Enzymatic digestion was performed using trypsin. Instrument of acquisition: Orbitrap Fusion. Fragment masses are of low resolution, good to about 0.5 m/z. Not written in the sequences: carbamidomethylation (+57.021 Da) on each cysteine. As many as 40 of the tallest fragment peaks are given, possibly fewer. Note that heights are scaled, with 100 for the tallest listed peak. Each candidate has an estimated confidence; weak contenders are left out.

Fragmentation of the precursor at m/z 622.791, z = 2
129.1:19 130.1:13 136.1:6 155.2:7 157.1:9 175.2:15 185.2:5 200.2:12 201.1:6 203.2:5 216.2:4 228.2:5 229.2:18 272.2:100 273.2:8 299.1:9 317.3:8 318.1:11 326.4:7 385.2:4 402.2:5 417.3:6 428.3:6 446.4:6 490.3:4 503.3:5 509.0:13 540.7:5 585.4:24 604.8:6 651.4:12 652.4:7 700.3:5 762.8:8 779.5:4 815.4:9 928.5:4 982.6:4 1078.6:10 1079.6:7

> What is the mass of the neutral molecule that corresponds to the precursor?
First m/z − 1.00728, then × 2: 1243.567 Da.

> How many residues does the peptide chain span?
Its length is 11 residues.

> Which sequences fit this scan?
1. TTNIDDPTDPR - 99%

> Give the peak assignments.
y2 = 272.2, y5 = 585.4, y6 = 700.3, y7 = 815.4, y8 = 928.5, b2 = 203.2, b3 = 317.3, b2-H2O = 185.2, b3-H2O = 299.1, a4 = 402.2, y1 or a2 = 175.2